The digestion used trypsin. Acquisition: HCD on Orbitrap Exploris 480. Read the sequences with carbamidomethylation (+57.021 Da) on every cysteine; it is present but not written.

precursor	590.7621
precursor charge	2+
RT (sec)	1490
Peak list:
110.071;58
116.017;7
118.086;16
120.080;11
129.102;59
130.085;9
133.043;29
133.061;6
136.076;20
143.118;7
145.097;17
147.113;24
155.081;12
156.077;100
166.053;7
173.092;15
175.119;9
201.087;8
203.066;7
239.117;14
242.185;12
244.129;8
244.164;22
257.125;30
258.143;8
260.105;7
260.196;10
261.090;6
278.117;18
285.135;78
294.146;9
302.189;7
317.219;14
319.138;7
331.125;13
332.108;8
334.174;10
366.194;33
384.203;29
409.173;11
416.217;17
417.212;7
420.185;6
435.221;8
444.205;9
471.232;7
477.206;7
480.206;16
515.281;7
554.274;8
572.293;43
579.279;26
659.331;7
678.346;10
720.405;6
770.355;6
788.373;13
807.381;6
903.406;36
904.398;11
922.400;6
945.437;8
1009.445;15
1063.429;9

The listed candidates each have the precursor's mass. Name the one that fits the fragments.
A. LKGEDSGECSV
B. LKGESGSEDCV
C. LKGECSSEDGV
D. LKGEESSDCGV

Option: B; peptide: LKGESGSEDCV. A count of matched b and y ions gives 3 for A, 10 for B, 3 for C and 3 for D.

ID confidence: firm
Peak labels: 118.086: y_1, 133.043: C(cam) immonium, 242.185: b_2, 258.143: b_5^2, 260.105: y_2-H2O, 278.117: y_2, 515.281: b_5, 572.293: b_6, 659.331: b_7, 770.355: b_8-H2O, 788.373: b_8, 903.406: b_9, 1063.429: b_10